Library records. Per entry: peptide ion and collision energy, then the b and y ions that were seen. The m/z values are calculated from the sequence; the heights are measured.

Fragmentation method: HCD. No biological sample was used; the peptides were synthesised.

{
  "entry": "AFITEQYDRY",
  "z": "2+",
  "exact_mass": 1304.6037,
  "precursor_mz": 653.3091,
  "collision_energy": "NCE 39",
  "data": [[182.0812, 60, "y1"], [219.1128, 999, "b2"], [332.1969, 60, "b3"], [338.1823, 749, "y2"], [433.2445, 30, "b4"], [453.2092, 230, "y3"], [616.2725, 250, "y4"], [744.3311, 410, "y5"], [873.3737, 350, "y6"], [974.4214, 859, "y7"], [1087.5055, 280, "y8"]]
}

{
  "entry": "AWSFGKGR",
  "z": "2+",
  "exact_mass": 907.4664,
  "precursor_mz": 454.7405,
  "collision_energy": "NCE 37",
  "data": [[175.1190, 130, "y1"], [232.1404, 60, "y2"], [258.1237, 180, "b2"], [282.6663, 40, "y5^2"], [326.1823, 50, "y6^2"], [345.1557, 20, "b3"], [360.2354, 40, "y3"], [417.2568, 290, "y4"], [419.2219, 20, "y7^2"], [564.3253, 270, "y5"], [651.3573, 999, "y6"], [837.4366, 20, "y7"]]
}

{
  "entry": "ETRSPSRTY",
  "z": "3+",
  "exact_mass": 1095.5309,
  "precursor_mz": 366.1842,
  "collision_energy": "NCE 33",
  "data": [[182.0812, 140, "y1"], [283.1288, 120, "y2"], [312.1610, 60, "y5^2"], [387.1987, 20, "b3"], [407.7119, 20, "b7^2"], [433.7276, 100, "y7^2"], [439.2299, 260, "y3"], [458.2358, 20, "b8^2"], [474.2307, 30, "b4"], [484.2514, 250, "y8^2"], [526.2620, 999, "y4"], [571.2834, 20, "b5"], [623.3148, 310, "y5"], [658.3155, 10, "b6"], [710.3468, 50, "y6"]]
}

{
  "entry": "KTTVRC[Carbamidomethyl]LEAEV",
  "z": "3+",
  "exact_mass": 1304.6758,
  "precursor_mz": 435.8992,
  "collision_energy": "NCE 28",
  "data": [[118.0863, 629, "y1"], [230.1499, 30, "b2"], [247.1288, 20, "y2"], [373.7025, 20, "b6^2"], [430.2446, 110, "b7^2"], [494.7658, 440, "b8^2"], [530.2844, 909, "b9^2"], [594.8057, 999, "b10^2"], [859.4818, 20, "b7"], [988.5244, 20, "b8"], [1059.5615, 30, "b9"]]
}

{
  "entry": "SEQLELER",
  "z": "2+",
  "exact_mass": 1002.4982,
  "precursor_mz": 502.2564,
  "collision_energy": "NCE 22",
  "data": [[175.1190, 110, "y1"], [217.0819, 719, "b2"], [273.6477, 10, "y4^2"], [304.1616, 170, "y2"], [345.1405, 460, "b3"], [394.2191, 619, "y6^2"], [417.2456, 330, "y3"], [458.2245, 180, "b4"], [458.7404, 50, "y7^2"], [546.2882, 649, "y4"], [587.2672, 90, "b5"], [659.3723, 849, "y5"], [700.3512, 40, "b6"], [787.4308, 999, "y6"], [829.3938, 20, "b7"]]
}

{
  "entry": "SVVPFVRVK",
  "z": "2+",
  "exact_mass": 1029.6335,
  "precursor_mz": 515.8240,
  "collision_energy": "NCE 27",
  "data": [[187.1077, 450, "b2"], [286.1761, 190, "b3"], [373.2396, 629, "y6^2"], [402.2823, 10, "y3"], [422.7738, 300, "y7^2"], [501.3507, 20, "y4"], [648.4191, 50, "y5"], [745.4719, 999, "y6"], [844.5403, 90, "y7"]]
}

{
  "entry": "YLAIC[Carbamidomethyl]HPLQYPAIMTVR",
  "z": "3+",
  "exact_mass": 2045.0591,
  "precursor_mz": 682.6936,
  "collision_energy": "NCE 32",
  "data": [[175.1190, 519, "y1"], [277.1547, 509, "b2"], [348.1918, 210, "b3"], [375.2350, 90, "y3"], [394.2284, 230, "y7^2"], [506.2755, 240, "y4"], [596.3314, 40, "y10^2"], [619.3596, 200, "y5"], [621.3065, 50, "b5"], [644.8577, 70, "y11^2"], [690.3967, 300, "y6"], [713.3872, 80, "y12^2"], [758.3654, 120, "b6"], [787.4495, 999, "y7"], [793.4025, 160, "y13^2"], [849.9446, 60, "y14^2"], [885.4631, 440, "y15^2"], [936.4810, 50, "b16^2"], [942.0051, 210, "y16^2"], [950.5128, 290, "y8"], [1078.5714, 240, "y9"], [1096.5608, 130, "b9"], [1191.6554, 50, "y10"], [1259.6241, 50, "b10"], [1288.7083, 839, "y11"]]
}

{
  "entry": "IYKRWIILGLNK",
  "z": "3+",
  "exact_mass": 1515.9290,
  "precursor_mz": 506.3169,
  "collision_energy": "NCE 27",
  "data": [[147.1128, 91, "y1"], [261.1557, 145, "y2"], [277.1547, 73, "b2"], [374.2398, 18, "y3"], [430.7607, 109, "b6^2"], [431.2613, 327, "y4"], [487.3027, 200, "b7^2"], [543.8448, 54, "b8^2"], [544.3453, 418, "y5"], [556.8506, 73, "y9^2"], [572.3555, 73, "b9^2"], [620.8981, 726, "y10^2"], [628.8975, 73, "b10^2"], [657.4294, 218, "y6"], [685.9190, 54, "b11^2"], [702.4297, 999, "y11^2"], [747.4301, 73, "b5"], [770.5134, 18, "y7"], [860.5141, 145, "b6"], [973.5982, 73, "b7"], [1143.7037, 54, "b9"]]
}

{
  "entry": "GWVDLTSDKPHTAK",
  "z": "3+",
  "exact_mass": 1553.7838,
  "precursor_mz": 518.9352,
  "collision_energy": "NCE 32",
  "data": [[147.1128, 70, "y1"], [218.1499, 90, "y2"], [244.1080, 999, "b2"], [319.1976, 100, "y3"], [341.2057, 30, "y6^2"], [343.1765, 30, "b3"], [442.2352, 80, "y8^2"], [456.2565, 30, "y4"], [458.2034, 10, "b4"], [492.7591, 310, "y9^2"], [549.3011, 330, "y10^2"], [553.3093, 270, "y5"], [606.8146, 629, "y11^2"], [656.3488, 929, "y12^2"], [681.4042, 130, "y6"], [796.4312, 80, "y7"], [883.4632, 230, "y8"], [984.5109, 210, "y9"], [1097.5950, 40, "y10"], [1212.6219, 20, "y11"]]
}

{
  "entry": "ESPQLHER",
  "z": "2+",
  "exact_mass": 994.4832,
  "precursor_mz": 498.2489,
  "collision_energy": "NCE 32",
  "data": [[175.1190, 100, "y1"], [217.0819, 20, "b2"], [304.1616, 100, "y2"], [341.6852, 30, "y5^2"], [390.2116, 999, "y6^2"], [433.7276, 110, "y7^2"], [441.2205, 290, "y3"], [554.3045, 290, "y4"], [682.3631, 120, "y5"], [779.4158, 300, "y6"]]
}

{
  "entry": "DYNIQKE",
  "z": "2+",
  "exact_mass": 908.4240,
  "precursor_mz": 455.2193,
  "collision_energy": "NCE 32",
  "data": [[148.0604, 200, "y1"], [276.1554, 999, "y2"], [279.0975, 440, "b2"], [393.1405, 340, "b3"], [404.2140, 270, "y3"], [506.2245, 60, "b4"], [517.2980, 280, "y4"], [631.3409, 569, "y5"]]
}